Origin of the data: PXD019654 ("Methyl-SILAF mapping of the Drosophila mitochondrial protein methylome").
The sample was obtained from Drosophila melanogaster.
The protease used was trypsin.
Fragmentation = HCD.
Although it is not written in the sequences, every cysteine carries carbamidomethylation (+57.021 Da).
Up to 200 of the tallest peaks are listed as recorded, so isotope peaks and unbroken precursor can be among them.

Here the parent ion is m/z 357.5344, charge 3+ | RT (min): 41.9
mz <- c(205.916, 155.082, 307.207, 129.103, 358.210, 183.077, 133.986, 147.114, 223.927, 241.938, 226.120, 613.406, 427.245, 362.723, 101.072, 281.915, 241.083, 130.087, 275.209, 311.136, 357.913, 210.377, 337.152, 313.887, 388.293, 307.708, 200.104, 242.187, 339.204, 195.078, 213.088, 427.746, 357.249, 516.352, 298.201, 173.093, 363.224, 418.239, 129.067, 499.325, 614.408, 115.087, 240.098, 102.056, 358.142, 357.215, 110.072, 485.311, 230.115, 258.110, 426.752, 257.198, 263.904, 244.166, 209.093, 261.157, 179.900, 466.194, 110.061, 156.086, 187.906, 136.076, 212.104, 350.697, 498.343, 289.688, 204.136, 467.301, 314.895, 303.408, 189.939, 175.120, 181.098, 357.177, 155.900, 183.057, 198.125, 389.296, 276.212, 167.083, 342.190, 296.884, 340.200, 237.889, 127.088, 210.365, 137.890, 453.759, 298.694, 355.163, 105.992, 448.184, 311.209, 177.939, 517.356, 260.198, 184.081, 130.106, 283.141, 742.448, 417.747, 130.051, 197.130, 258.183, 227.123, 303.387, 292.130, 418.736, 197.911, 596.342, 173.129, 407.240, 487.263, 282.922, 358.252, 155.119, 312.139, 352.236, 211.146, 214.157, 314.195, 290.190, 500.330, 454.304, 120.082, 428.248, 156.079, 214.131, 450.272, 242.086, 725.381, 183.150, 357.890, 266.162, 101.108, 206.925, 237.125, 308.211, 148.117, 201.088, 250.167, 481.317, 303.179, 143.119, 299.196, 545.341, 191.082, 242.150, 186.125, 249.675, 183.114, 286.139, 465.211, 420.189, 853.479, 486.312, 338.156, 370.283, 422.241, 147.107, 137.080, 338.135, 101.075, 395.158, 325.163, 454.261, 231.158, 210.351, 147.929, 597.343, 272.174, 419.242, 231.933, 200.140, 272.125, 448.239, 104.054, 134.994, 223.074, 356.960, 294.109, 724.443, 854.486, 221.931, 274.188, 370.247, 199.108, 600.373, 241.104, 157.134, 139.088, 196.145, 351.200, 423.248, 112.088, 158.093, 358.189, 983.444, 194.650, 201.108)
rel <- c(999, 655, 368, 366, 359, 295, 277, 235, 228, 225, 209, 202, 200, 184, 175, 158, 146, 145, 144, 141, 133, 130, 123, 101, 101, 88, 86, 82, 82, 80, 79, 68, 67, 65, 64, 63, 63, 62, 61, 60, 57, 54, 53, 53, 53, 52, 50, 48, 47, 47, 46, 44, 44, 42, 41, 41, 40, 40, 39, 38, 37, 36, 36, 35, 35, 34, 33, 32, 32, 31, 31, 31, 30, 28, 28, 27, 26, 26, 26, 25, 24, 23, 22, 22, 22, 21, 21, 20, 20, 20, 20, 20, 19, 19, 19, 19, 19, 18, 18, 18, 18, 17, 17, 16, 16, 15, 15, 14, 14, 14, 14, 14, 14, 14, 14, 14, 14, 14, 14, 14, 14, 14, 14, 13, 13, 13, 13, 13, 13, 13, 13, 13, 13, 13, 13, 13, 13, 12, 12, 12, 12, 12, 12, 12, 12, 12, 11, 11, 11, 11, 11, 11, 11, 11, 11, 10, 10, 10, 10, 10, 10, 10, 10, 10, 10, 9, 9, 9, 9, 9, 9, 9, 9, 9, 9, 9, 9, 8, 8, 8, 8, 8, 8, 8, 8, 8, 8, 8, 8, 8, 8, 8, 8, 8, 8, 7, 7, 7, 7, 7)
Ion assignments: y1 +K = 147.11, y2 +K = 275.21, y3 +I = 388.29, y3++ = 194.65, y4 +Q = 516.35, y5 +P = 613.41, y5++ = 307.21, y6 +E = 742.45, b2 +EA = 201.09, y1-H2O = 129.10, y1-NH3 = 130.09, y2-H2O = 257.20, y2-NH3 = 258.18, y3-H2O = 370.28, y4-H2O = 498.34, y4-NH3 = 499.33, y4-NH3++ = 250.17, y5-NH3++ = 298.69, y6-H2O = 724.44, y6-H2O++ = 362.72, y7-NH3 = 853.48, y7-H2O++ = 426.75, y7-NH3++ = 427.25, b2-H2O = 183.08, b3-H2O = 311.14, a1 = 102.06, a2 = 173.09, int. QEP-H2O = 337.15, int. PQI = 339.20, int. QEP = 355.16, int. QIK = 370.25, int. PQIK = 467.30, immonium Q = 101.07, immonium K = 101.11, y1-H2O isotope = 130.11, y1 isotope = 148.12, b2-H2O isotope = 184.08, y2 isotope = 276.21, y5-NH3++ isotope = 299.20, y5++ isotope = 307.71, y5++ 2nd isotope = 308.21, b3-H2O isotope = 312.14, int. QEP-H2O isotope = 338.16, y6-H2O++ isotope = 363.22, y3 isotope = 389.30, y7-NH3++ isotope = 427.75, y7-NH3++ 2nd isotope = 428.25, y4-NH3 isotope = 500.33, y4 isotope = 517.36, y5 isotope = 614.41, y7-NH3 isotope = 854.49
Plausible peptides:
  EAQEPQIKK, probability 0.95
Mods: none
Precursor mass error: +4.3 ppm
Explained intensity: 36%
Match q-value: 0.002
Protein: Succinate dehydrogenase [ubiquinone] iron-sulfur subunit, mitochondrial (SdhB, P21914)
Location: 40-48
Protein's organism: Drosophila melanogaster
Observed mass: 1069.581 Da
Order not fixed by the main ion series: E1-A2